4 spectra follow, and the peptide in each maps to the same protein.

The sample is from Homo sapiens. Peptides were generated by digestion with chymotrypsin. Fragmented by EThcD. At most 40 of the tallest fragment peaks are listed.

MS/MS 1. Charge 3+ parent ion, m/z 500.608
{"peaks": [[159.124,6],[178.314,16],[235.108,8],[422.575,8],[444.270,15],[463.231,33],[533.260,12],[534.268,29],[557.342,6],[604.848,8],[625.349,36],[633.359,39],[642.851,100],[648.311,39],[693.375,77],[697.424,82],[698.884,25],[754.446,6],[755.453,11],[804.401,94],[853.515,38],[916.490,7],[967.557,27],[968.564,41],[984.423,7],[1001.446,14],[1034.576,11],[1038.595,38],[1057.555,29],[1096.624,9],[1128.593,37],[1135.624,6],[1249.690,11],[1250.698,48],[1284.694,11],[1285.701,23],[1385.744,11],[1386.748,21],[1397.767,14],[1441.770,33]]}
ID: SFGPGANVGRPARTL (confidence 0.99)
Matched peaks:
235.108,b2
422.575,y13+++
444.270,z4
463.231,c5
533.260,c6-H
534.268,c6
557.342,y5
604.848,y12++
625.349,z13++
633.359,y13++
642.851,c13++
648.311,c7
693.375,c14++
697.424,z6
698.884,z14++
754.446,z7
755.453,z7+H
804.401,c9
853.515,z8
967.557,z9
968.564,z9+H
1038.595,z10
1057.555,c11
1096.624,z11+H
1128.593,c12
1249.690,z13
1250.698,z13+H
1284.694,c13
1385.744,c14
1397.767,z14+H

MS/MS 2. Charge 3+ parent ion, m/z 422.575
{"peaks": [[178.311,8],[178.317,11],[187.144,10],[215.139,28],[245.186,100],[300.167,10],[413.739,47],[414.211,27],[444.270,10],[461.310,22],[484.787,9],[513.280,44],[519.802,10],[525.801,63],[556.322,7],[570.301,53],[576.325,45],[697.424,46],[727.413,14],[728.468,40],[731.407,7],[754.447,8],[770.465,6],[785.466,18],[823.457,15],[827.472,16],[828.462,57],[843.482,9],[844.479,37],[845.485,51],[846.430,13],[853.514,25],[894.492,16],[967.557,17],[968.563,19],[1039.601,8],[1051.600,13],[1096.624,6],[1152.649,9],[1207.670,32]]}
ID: GPGANVGRPARTL (confidence 0.99)
Matched peaks:
215.139,y2-H2O
300.167,c4
414.211,c5
444.270,z4
513.280,c6
519.802,z10++
525.801,c11++
556.322,y11++
570.301,c7
576.325,c12++
697.424,z6
754.447,z7
770.465,y7
823.457,c9
853.514,z8
894.492,c10
967.557,z9
968.563,z9+H
1039.601,z10+H
1096.624,z11+H

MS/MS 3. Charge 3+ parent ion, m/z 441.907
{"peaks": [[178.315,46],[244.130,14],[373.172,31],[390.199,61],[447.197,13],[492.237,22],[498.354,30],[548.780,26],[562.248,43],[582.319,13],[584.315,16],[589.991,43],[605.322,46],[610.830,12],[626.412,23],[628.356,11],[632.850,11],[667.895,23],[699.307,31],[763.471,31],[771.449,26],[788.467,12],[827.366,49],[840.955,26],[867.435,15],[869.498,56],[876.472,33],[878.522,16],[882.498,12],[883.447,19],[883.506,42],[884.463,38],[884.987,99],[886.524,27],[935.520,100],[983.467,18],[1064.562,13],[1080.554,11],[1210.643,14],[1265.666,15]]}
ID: SGVEDGHQRIIL (confidence 0.99)
Matched peaks:
244.130,b3
373.172,b4
390.199,c4
492.237,c9++
498.354,z4
548.780,c10++
562.248,c6
582.319,z10++
605.322,c11++
610.830,z11++
626.412,z5
699.307,c7
763.471,z6
827.366,c8
935.520,z8
983.467,c9
1064.562,z9

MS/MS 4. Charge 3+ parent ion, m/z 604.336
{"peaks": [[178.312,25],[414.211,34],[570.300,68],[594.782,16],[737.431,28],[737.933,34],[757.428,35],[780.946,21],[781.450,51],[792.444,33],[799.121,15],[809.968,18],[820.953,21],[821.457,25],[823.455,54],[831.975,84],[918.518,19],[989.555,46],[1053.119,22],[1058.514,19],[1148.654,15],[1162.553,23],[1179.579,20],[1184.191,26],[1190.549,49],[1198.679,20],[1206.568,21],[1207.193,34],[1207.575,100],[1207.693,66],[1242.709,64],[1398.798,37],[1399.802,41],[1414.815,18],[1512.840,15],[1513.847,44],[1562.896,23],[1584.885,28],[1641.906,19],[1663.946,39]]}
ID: GPGANVGRPARTLIPSTF (confidence 0.99)
Matched peaks:
414.211,c5
570.300,c7
737.933,c15++
781.450,c16++
792.444,z15++
820.953,z16++
821.457,z16++ 13C
823.455,c9
831.975,c17++
918.518,z8
989.555,z9
1242.709,z11
1398.798,z13
1399.802,z13+H
1414.815,y13
1512.840,z14
1513.847,z14+H
1584.885,z15+H
1641.906,z16+H

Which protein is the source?
Collagen alpha-1(XV) chain (COL15A1, P39059).

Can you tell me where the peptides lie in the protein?
SFGPGANVGRPARTL (68-82), GPGANVGRPARTL (70-82), GPGANVGRPARTLIPSTF (70-87), SGVEDGHQRIIL (125-136).

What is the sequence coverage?
Covered: 32 of 1388 residues = 2%.